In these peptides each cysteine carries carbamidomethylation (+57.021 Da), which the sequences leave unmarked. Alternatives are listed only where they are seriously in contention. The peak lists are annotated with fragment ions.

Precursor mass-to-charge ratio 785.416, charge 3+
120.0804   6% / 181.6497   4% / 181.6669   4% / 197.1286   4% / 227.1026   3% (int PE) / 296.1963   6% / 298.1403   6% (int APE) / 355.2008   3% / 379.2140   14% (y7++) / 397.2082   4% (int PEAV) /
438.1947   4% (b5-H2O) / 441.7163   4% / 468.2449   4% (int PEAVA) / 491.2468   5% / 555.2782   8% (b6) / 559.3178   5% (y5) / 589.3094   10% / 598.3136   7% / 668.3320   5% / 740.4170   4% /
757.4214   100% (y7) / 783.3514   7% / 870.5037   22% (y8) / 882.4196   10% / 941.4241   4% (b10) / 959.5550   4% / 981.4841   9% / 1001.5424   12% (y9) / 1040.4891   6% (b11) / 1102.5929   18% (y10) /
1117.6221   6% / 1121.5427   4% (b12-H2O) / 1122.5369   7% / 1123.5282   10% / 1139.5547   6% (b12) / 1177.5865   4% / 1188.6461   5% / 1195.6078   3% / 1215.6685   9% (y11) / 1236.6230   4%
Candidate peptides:
* SAPEAVAEADVVITMLPTGEVVR (probable, 90%)
Molecular formula: C102H172N26O35S
Monoisotopic mass: 2353.2199 Da
Matched intensity: 63%
Cleavages seen: 9 of 22
Protein match: Probable 3-hydroxyisobutyrate dehydrogenase (mmsB, P9WNY5)
Protein positions: 50-72
Precursor neutral mass: 2353.226 Da
Stretches of unproven order: S1-V6, A7-D10, P17-T18, G19-R23

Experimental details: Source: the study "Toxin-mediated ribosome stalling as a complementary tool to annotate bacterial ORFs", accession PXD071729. The sample derives from Mycobacterium tuberculosis H37Rv. Proteolysis: trypsin. The instrument was Orbitrap Eclipse.